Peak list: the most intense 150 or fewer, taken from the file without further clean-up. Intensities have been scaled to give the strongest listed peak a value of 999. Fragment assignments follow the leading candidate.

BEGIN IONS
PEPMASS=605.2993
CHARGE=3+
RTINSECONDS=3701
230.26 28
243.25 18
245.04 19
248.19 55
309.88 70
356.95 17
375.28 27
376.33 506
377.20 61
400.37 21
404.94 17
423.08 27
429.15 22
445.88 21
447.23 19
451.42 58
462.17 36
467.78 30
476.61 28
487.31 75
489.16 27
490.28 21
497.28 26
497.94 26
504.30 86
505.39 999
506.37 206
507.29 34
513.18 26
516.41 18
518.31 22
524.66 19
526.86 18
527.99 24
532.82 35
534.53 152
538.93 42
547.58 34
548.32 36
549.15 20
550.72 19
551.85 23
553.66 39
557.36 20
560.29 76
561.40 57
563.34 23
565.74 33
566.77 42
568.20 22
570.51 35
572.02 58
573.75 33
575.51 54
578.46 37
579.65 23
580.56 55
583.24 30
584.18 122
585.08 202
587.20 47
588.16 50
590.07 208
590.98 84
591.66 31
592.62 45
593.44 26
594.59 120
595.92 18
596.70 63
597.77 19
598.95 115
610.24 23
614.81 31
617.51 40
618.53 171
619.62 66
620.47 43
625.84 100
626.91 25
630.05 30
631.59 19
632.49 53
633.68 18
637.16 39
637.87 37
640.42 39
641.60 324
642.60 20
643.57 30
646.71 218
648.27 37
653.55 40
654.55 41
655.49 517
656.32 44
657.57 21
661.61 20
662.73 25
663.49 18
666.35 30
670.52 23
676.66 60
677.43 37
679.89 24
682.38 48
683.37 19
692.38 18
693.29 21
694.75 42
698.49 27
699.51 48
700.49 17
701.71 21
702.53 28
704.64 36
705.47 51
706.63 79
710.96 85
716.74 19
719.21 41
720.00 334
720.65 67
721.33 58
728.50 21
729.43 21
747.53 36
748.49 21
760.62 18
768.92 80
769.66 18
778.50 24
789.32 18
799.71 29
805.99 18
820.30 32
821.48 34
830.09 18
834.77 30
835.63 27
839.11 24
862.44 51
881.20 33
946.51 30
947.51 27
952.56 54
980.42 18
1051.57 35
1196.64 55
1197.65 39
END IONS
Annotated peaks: y2 at 505.39, y1 at 376.33, b10-H2O²⁺ at 590.07, y3 at 618.53, b9²⁺ at 534.53, b10²⁺ at 598.95, y3 iso1 at 619.62, b10 at 1196.64, b8 at 952.56, b10 iso1 at 1197.65, y4 at 747.53, b7 at 821.48, y4 iso1 at 748.49
Rank 1: YGREDVTMDEIEK[TMT6plex]
Match probability: 99%
Elemental formula: C74[13C]4H125N18[15N]O28S; Calculated monoisotopic mass: 1812.8767 Da; Backbone bonds with an ion: 6 of 12; Precursor neutral mass: 1812.876 Da; Order not fixed by the main ion series: Y1-T7

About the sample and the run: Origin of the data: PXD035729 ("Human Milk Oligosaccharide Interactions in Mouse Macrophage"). Sample: Mus musculus. Conditions of this sample: strain: RAW 264.7; material: macrophage cells; extract: streptavidin enrichment of probe-crosslinked proteins. Peptides were generated by digestion with trypsin. Fragmentation type: CID. Fragment m/z values are accurate only to about 0.5.